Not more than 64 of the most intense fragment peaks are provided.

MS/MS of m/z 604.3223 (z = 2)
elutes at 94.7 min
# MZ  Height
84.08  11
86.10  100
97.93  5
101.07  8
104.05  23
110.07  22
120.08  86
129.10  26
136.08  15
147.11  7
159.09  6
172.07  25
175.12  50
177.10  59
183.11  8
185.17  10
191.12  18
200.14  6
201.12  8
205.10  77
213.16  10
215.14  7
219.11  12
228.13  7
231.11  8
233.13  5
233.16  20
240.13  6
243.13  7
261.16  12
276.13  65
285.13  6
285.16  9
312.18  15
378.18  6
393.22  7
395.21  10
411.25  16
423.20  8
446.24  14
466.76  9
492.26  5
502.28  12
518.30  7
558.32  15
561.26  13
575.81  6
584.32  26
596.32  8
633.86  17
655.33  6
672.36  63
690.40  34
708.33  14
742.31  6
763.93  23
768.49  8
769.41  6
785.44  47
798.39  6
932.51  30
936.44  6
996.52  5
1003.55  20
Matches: {"GFAFINFVHR": 0.99}
Calculated mass: 1206.6298 Da; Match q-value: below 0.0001; Protein: Eukaryotic translation initiation factor 3 subunit G (v1g171563, A7SKE9); Taxon: Nematostella vectensis
What each peak is:
- 86.10: immonium L/I
- 110.07: immonium H
- 120.08: immonium F
- 175.12: y1
- 177.10: a2
- 191.12: internal FA-28
- 200.14: internal IN-28
- 205.10: b2
- 219.11: internal FA
- 228.13: internal IN
- 233.16: internal FI-28
- 261.16: internal FI
- 276.13: b3
- 312.18: y2
- 393.22: y6^2
- 395.21: a4
- 411.25: y3
- 423.20: b4
- 446.24: internal AFIN
- 466.76: y7^2
- 502.28: y8^2
- 558.32: y4
- 575.81: y9^2
- 655.33: y5-17
- 672.36: y5
- 785.44: y6
- 932.51: y7
- 1003.55: y8

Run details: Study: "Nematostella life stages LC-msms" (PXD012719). Origin (species): Nematostella vectensis. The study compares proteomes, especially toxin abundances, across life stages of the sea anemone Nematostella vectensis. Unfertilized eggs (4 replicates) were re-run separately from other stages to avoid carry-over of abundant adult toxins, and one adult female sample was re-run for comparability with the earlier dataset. Proteolytic enzyme: trypsin. For these measurements the instrument was Q Exactive and fragmentation was done by HCD.